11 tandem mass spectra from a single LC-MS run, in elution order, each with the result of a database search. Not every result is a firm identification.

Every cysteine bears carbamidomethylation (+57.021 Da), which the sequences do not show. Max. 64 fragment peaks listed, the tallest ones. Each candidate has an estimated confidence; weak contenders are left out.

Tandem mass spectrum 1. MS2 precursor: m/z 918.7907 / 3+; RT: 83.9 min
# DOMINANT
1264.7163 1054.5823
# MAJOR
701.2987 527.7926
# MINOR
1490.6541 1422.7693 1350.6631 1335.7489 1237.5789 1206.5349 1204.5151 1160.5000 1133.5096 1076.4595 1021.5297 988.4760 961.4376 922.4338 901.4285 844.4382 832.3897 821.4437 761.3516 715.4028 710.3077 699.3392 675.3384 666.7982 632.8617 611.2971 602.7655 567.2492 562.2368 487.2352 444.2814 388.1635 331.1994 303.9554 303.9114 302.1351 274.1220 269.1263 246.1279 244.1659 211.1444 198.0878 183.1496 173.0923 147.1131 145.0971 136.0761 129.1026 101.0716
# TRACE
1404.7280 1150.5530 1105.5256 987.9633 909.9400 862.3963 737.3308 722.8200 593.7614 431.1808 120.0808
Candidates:
1. TAEEMKAAEN[Deamidated]GAQSAPLPLEGVDISPK: 0.99
Explained intensity: 66%
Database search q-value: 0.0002
Interpreted peaks:
  147.1131 y1
  244.1659 y2
  331.1994 y3
  444.2814 y4
  715.4028 y7
  844.4382 y8
  1054.5823 y10
  527.7926 y10 2+
  1264.7163 y12
  632.8617 y12 2+
  1335.7489 y13
  1422.7693 y14
  173.0923 b2
  302.1351 b3
  431.1808 b4
  761.3516 b7
  832.3897 b8
  961.4376 b9
  1076.4595 b10
  567.2492 b11 2+
  1204.5151 b12
  602.7655 b12 2+
  666.7982 b13 2+
  710.3077 b14 2+
  1490.6541 b15
  129.1026 y1-H2O
  593.7614 b12-H2O 2+
  701.2987 b14-H2O 2+
  145.0971 a2
  183.1496 int(PL-CO)
  211.1444 int(PL)
  101.0716 immonium Q

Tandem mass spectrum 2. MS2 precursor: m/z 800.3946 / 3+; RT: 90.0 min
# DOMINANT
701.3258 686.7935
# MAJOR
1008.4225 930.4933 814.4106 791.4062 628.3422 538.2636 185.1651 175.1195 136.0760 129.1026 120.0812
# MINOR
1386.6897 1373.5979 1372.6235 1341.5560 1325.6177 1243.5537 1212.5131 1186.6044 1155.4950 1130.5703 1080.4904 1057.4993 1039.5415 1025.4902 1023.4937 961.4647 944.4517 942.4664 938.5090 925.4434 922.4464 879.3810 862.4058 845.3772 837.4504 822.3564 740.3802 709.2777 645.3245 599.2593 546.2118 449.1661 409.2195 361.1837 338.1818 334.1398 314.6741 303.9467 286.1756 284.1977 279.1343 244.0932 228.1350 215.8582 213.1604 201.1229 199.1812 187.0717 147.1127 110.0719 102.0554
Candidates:
1. K[Carbamyl]DLYANNVLSGGTTMYPGIADR: 0.35
Interpreted peaks:
  175.1195 y1
  361.1837 y3
  628.3422 y6
  314.6741 y6 2+
  791.4062 y7
  922.4464 y8
  1023.4937 y9
  1325.6177 y13
  862.4058 b7
  845.3772 b7-NH3
  944.4517 b8-NH3
  136.0760 immonium Y

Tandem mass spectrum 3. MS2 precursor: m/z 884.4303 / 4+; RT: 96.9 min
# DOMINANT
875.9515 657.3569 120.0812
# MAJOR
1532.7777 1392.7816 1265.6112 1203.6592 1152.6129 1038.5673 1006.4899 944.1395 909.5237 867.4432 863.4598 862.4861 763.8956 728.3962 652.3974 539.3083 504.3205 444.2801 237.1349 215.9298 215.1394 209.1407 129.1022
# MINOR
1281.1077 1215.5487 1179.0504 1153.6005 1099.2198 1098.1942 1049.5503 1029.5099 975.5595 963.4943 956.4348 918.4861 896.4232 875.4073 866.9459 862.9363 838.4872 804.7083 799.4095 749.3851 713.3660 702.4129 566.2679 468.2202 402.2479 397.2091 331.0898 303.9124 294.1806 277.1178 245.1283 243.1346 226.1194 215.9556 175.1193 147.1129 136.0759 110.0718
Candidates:
1. ELFEADPERFNNFSLN[Deamidated]LNTNHGHILVDYSK: 0.20
2. ELFEADPERFNN[Deamidated]FSLNLNTNHGHILVDYSK: 0.10
3. ELFEADPERFN[Deamidated]NFSLNLNTNHGHILVDYSK: 0.05
The doubt is over which residue is modified.
Interpreted peaks, taking the likeliest candidate:
  147.1129 y1
  397.2091 y3
  749.3851 y13 2+
  963.4943 y17 2+
  944.1395 y24 3+
  1098.1942 y28 3+
  243.1346 b2
  1281.1077 b22 2+
  129.1022 y1-H2O
  896.4232 b15-H2O 2+
  215.1394 a2
  110.0718 immonium H
  120.0812 immonium F
  136.0759 immonium Y

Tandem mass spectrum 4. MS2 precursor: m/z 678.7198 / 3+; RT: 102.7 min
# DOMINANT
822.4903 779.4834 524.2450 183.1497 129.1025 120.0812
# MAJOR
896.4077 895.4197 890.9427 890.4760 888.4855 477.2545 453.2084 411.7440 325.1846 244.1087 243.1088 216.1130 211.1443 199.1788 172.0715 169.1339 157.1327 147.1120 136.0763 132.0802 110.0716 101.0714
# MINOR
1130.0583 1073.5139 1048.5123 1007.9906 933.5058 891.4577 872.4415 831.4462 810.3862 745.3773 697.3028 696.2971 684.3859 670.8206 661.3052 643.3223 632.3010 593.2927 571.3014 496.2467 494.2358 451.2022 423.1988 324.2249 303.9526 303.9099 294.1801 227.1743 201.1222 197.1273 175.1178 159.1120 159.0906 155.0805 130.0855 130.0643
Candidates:
1. IAKEEIFGPVQPLFK[Carbamyl]FK: 0.40
Interpreted peaks:
  147.1120 y1
  294.1801 y2
  822.4903 y6
  411.7440 y6 2+
  571.3014 b5
  684.3859 b6
  831.4462 b7
  888.4855 b8
  129.1025 y1-H2O
  130.0855 y1-NH3
  933.5058 y7-NH3
  157.1327 a2
  325.1846 int(PVQ)
  101.0714 immonium Q
  120.0812 immonium F

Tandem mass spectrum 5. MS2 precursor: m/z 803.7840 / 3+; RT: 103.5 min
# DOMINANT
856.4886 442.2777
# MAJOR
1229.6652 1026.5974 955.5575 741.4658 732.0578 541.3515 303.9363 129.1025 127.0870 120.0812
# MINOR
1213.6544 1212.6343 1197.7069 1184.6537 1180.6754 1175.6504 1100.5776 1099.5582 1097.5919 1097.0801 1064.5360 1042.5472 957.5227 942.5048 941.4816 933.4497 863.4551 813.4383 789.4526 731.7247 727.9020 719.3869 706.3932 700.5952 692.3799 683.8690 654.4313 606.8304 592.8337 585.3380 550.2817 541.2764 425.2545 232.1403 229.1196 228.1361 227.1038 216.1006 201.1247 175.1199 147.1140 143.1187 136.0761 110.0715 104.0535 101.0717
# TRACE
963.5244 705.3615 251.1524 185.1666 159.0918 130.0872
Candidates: unknown

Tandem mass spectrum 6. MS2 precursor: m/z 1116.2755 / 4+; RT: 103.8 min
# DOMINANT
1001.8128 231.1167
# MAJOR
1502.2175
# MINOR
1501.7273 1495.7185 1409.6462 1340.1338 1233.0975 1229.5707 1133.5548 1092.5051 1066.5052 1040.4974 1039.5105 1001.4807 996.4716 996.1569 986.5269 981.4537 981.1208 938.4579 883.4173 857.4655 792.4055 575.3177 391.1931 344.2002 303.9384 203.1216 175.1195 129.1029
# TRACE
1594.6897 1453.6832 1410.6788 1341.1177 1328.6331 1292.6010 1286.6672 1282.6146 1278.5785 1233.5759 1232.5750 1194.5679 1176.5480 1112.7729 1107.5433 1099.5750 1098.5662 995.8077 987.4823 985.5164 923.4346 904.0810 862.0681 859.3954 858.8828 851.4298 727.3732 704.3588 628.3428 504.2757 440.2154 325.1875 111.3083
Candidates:
1. QTGRPEMVVGWYHSHP[Oxidation]GFGCWLSGVDIN[Ammonia-loss]TQQSFEALSER: 0.25
2. QTGRPEM[Oxidation]VVGWYHSHPGFGCWLSGVDIN[Ammonia-loss]TQQSFEALSER: 0.05
The doubt is over which residue is modified.
Interpreted peaks, taking the likeliest candidate:
  175.1195 y1
  391.1931 y3
  504.2757 y4
  575.3177 y5
  704.3588 y6
  851.4298 y7
  938.4579 y8
  1066.5052 y9
  1194.5679 y10
  1292.6010 y23 2+
  883.4173 b15 2+
  1176.5480 y10-H2O
  1278.5785 y11-NH3
  923.4346 y17-H2O 2+
  1340.1338 y24-H2O 2+

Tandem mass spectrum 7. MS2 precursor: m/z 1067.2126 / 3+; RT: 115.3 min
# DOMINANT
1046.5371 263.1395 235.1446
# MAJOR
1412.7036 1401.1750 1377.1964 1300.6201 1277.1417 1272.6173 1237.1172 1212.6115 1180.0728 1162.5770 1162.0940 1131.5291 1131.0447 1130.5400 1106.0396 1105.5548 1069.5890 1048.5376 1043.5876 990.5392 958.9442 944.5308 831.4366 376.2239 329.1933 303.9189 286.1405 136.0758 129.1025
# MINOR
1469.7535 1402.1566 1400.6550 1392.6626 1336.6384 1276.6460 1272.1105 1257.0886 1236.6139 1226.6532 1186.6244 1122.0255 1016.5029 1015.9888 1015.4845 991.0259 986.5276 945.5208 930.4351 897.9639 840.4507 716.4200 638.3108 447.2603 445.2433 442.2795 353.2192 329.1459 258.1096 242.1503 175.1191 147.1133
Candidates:
1. VYLASLETLDN[Deamidated]GKPFQESYVLDLDEVIK: 0.85
Explained intensity: 37%
Interpreted peaks:
  147.1133 y1
  716.4200 y6
  831.4366 y7
  944.5308 y8
  1043.5876 y9
  897.9639 y15 2+
  1105.5548 y19 2+
  1162.0940 y20 2+
  1212.6115 y21 2+
  1277.1417 y22 2+
  1377.1964 y24 2+
  1412.7036 y25 2+
  263.1395 b2
  376.2239 b3
  447.2603 b4
  990.5392 b9
  129.1025 y1-H2O
  235.1446 a2
  136.0758 immonium Y

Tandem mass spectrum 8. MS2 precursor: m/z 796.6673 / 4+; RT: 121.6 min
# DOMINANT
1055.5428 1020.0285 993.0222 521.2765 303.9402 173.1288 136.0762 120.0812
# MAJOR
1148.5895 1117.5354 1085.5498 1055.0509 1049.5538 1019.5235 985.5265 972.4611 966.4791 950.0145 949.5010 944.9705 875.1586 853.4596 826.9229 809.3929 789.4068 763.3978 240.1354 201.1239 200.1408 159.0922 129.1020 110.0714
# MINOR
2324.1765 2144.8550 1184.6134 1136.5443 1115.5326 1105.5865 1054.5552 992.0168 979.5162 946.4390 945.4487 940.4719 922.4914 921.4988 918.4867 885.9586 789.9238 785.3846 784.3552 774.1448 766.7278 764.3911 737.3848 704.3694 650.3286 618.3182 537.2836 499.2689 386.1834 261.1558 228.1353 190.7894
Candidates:
1. TFHIFYYLLSGAGEHLKTDLLLEPYNK with an M+1 precursor: 0.70
Interpreted peaks:
  261.1558 y2
  521.2765 y4
  763.3978 y6
  949.5010 y17 2+
  993.0222 y18 2+
  1049.5538 y19 2+
  386.1834 b3
  499.2689 b4
  809.3929 b6
  972.4611 b7
  1085.5498 b8
  129.1020 y1-H2O
  110.0714 immonium H
  120.0812 immonium F
  136.0762 immonium Y

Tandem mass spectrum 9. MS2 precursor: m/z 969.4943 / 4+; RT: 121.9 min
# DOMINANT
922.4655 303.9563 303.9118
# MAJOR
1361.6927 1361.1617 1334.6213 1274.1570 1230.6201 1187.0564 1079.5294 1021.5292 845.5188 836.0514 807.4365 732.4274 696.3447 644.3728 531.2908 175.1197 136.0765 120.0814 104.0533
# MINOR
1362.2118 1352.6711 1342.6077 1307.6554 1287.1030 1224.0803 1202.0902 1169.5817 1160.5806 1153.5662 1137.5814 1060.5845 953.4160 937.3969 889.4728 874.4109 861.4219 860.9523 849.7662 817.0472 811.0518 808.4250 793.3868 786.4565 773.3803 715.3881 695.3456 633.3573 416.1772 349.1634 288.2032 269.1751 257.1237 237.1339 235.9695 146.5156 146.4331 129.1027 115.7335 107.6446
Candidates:
1. KYLEVVLNTLQQASQAQVDKSDFDMVDYLNELR with an M+2 precursor: 0.65
2. KYLEVVLNTLQQ[Deamidated]ASQAQVDKSDFDMVDYLNELR with an M+1 precursor: 0.10
3. KYLEVVLN[Deamidated]TLQQASQAQVDKSDFDMVDYLNELR with an M+1 precursor: 0.10
Deamidation and a 13C precursor both add about 1 Da.
Interpreted peaks, taking the likeliest candidate:
  175.1197 y1
  288.2032 y2
  531.2908 y4
  644.3728 y5
  807.4365 y6
  922.4655 y7
  1021.5292 y8
  1079.5294 y18 2+
  1187.0564 y20 2+
  633.3573 b5
  732.4274 b6
  845.5188 b7
  1060.5845 b9
  1352.6711 b24-NH3 2+
  104.0533 immonium M
  120.0814 immonium F
  136.0765 immonium Y

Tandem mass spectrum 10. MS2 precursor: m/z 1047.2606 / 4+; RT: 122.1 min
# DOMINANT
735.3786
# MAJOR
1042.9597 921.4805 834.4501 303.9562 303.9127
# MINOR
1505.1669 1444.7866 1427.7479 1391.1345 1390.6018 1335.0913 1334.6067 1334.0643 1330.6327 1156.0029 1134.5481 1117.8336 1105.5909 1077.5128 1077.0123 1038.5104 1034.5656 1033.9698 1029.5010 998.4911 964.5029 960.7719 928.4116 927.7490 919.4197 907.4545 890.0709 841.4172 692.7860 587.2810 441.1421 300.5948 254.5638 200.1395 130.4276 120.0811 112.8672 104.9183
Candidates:
1. LMVESHYSLRDDYEVSCPELDQLVEAALSVPGVYGSR with an M+2 precursor: 0.80
2. LMVESHYSLRDDYEVSCPELDQ[Deamidated]LVEAALSVPGVYGSR with an M+1 precursor: 0.10
Deamidation and a 13C precursor both add about 1 Da.
Interpreted peaks, taking the likeliest candidate:
  735.3786 y7
  834.4501 y8
  921.4805 y9
  1034.5656 y10
  1105.5909 y11
  919.4197 b15 2+
  1042.9597 b17 2+
  1156.0029 b19 2+
  1334.0643 b22 2+
  1033.9698 b17-H2O 2+

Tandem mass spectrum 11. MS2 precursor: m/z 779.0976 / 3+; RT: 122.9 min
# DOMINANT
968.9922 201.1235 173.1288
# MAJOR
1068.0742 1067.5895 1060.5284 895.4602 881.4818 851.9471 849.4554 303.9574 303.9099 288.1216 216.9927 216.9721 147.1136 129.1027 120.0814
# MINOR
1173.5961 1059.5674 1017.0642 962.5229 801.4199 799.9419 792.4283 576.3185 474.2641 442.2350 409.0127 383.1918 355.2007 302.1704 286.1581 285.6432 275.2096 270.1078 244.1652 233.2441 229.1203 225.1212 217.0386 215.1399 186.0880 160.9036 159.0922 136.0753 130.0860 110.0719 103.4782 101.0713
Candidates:
1. SLTGTLYLTATHLLFIDAQQK with an M+1 precursor: 0.90
Explained intensity: 47%
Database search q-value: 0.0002
Interpreted peaks:
  147.1136 y1
  474.2641 y4
  962.5229 y8
  799.9419 y14 2+
  881.4818 y15 2+
  1017.0642 y18 2+
  1067.5895 y19 2+
  201.1235 b2
  302.1704 b3
  849.4554 b8
  129.1027 y1-H2O
  130.0860 y1-NH3
  229.1203 y4-NH3 2+
  442.2350 b5-H2O
  173.1288 a2
  215.1399 int(LT)
  101.0713 immonium Q
  110.0719 immonium H
  120.0814 immonium F
  136.0753 immonium Y

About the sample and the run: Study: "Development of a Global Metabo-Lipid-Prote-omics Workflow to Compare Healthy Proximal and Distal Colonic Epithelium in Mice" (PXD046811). The sample was prepared from Mus musculus. Experimental condition: genotype: wild type; health: healthy. Peptides were produced with trypsin as the protease. Recorded with HCD fragmentation (instrument: Q Exactive HF-X).